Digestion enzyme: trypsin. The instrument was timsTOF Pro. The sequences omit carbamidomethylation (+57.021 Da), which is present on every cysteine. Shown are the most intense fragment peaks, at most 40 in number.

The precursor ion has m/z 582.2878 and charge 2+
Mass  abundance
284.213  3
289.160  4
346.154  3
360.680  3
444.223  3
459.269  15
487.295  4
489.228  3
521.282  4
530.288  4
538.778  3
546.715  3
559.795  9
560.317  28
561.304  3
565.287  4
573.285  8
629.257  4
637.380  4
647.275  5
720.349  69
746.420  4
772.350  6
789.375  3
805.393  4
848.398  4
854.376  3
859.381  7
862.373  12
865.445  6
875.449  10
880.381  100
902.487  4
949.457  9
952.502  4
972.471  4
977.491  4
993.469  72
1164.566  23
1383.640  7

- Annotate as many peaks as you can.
  y2 +NR: 289.160
y4 +GI: 459.269
y5 +T: 560.317
y6 +C: 720.349
y6++: 360.680
y7 +C: 880.381
y8 +I: 993.469
b4: 444.223
y7-H2O: 862.373
precursor-H2O++: 573.285

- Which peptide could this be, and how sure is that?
  AVICCTGINR
Conf.: 99%
Close rivals: none

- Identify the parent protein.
  Calpain-7 (AM587_10009739, A0A0W8DE80), residues 510 to 519; the same sequence is also encoded elsewhere (other genes: 3).

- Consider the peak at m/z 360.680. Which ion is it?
  The peak at m/z 360.680 is the ion y6++, which here means the last 6 residues (CTGINR), charge 2+.

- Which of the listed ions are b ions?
  b4.

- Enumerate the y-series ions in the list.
  y2, y4, y5, y6, y7 and y8.